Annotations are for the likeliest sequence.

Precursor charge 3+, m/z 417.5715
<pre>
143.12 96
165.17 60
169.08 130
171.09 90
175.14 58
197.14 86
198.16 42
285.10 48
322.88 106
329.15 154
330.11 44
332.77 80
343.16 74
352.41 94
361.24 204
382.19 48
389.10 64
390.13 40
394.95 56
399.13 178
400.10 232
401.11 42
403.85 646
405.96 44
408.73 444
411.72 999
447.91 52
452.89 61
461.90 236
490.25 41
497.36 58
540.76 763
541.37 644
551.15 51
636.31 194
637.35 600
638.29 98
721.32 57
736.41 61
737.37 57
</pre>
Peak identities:
- y1 +R, 175.14
- y3 +PG, 329.15
- y3 2+, 165.17
- y4 +A, 400.10
- y6 2+ +PF, 322.88
- y9 2+ +IHV, 497.36
- y10 2+ +S, 540.76
- y10 3+, 361.24
- b2 +GL, 171.09
- b9 2+, 461.90
- y4-H2O, 382.19
- b5-H2O, 490.25
- a2, 143.12
- precursor-H2O 3+, 411.72
- y4 isotope, 401.11
Possible peptides:
* GLSIHVPFAPGR	very strong
PTMs: none
Elemental formula: C58H91N17O14
Theoretical neutral mass: 1249.6931 Da
Intensity explained: 45%
Cleavages seen: 6 of 11
Organism: Escherichia coli
Neutral mass: 1249.693 Da
Termini: one end was not made by the enzyme

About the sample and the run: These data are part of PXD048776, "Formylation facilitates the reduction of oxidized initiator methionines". Species sampled: Escherichia coli. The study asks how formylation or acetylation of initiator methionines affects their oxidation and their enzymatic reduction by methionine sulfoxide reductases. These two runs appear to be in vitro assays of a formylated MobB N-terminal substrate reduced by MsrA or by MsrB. In vitro reduction of oxidized formylated substrate by MsrA or MsrB; peptides analysed on a 30 cm C18 nanoLC column with an Easy nLC-1200 coupled to an Orbitrap Fusion Lumos, positive mode, data-dependent acquisition with CID ion-trap MS2. Sample conditions: method: C18 nanoLC, Orbitrap Fusion Lumos, positive mode, DDA CID. Proteolysis: trypsin. Method used for fragmentation: CID. The fragment scans are low resolution (about ±0.5 m/z).